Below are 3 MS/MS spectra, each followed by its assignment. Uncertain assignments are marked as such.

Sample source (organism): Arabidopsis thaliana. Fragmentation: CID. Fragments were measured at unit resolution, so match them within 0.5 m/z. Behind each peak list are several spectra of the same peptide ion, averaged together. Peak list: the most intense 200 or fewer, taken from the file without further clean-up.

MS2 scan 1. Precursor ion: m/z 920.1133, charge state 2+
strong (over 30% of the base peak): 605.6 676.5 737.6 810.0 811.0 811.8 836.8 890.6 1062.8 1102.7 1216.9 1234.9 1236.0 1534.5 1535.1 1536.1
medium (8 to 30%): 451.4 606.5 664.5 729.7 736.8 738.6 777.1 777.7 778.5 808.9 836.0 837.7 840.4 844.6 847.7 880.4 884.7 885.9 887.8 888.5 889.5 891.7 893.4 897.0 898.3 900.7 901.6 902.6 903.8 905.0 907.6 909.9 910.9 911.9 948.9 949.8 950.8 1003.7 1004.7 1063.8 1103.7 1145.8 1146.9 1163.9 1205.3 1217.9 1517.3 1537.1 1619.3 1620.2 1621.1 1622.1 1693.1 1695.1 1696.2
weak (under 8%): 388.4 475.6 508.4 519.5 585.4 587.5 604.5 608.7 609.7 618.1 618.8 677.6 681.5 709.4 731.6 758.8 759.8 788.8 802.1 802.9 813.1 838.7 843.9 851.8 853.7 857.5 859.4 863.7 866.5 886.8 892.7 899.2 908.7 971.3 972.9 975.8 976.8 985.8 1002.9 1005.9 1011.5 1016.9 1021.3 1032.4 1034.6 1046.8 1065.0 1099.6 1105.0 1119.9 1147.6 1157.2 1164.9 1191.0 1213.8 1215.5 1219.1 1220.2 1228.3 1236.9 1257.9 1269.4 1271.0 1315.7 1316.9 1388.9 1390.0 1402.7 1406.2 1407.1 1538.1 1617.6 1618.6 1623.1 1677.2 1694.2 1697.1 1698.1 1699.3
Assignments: 451.4 = y1 +K(itraq8), 508.4 = y2 +G, 605.6 = y3 +P, 676.5 = y4 +A, 890.6 = y6 +IT, 1003.7 = y7 +L, 1102.7 = y8 +V, 737.6 = b1 +(itraq8)-K(itraq8), 836.8 = b2 +V, 949.8 = b3 +L, 1062.8 = b4 +I, 1163.9 = b5 +T, 1234.9 = b6 +A, 1388.9 = b8 +PG, 587.5 = y3-H2O, 985.8 = y7-H2O, 1145.8 = b5-H2O, 1216.9 = b6-H2O, 606.5 = y3+i, 677.6 = y4+i, 738.6 = b1+i, 837.7 = b2+i, 891.7 = y6+i, 950.8 = b3+i, 1004.7 = y7+i, 1063.8 = b4+i, 1103.7 = y8+i, 1164.9 = b5+i, 1236.0 = b6+i, 1390.0 = b8+i
Leading candidate: (itraq8)-K(itraq8)VLITAPGK(itraq8)
Estimated probability: 50%
Competing matches: (itraq8)-K(itraq8)VIITAPGK(itraq8) (50%)

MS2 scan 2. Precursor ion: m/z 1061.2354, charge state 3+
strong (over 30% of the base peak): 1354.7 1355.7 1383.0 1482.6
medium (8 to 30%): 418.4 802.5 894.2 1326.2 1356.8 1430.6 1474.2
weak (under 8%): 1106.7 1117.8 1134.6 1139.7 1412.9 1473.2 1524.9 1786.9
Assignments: 1354.7 = y12, 1786.9 = y13 +K(itraq8), 894.2 = y13²⁺, 1117.8 = y18²⁺, 1326.2 = y22²⁺, 1383.0 = y23²⁺ +I, 418.4 = b1 +(itraq8)-I, 1106.7 = b8, 1134.6 = b16²⁺, 1139.7 = y10-NH3, 1355.7 = y12+i
Leading candidate: (itraq8)-IIVAC(cam)SSAGTMK(itraq8)PTQNLPEGQQSR
Estimated probability: 90%
Monoisotopic mass: 3180.6845 Da

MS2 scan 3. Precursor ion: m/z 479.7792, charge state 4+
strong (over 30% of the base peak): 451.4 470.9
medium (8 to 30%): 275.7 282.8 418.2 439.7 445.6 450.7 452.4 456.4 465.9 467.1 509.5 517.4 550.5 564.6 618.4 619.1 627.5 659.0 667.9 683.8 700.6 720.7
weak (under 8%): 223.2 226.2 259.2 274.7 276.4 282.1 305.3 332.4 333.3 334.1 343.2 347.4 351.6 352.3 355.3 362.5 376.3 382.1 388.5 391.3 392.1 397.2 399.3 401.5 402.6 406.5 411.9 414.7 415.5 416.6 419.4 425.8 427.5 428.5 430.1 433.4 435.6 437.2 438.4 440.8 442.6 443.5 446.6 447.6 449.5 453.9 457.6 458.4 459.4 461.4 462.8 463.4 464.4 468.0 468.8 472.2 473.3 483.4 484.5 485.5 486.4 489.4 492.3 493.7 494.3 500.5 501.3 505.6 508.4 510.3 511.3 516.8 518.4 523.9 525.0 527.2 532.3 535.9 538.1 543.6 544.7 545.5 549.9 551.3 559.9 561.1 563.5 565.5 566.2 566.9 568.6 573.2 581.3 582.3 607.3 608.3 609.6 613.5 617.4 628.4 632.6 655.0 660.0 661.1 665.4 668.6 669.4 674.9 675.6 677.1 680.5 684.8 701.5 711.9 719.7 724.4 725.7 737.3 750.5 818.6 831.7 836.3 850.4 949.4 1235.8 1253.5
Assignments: 451.4 = y1 +K(itraq8), 564.6 = y2 +L, 282.8 = y2²⁺, 665.4 = y3 +T, 720.7 = y10²⁺, 376.3 = b1 +(itraq8)-A, 465.9 = b6²⁺, 667.9 = b10-H2O²⁺, 452.4 = y1+i, 565.5 = y2+i
Leading candidate: (itraq8)-ATPEQVASYTLK(itraq8)
Estimated probability: 90%
Competing matches: (itraq8)-LVYTNDGGEIVK(itraq8) (5%)
Monoisotopic mass: 1915.0876 Da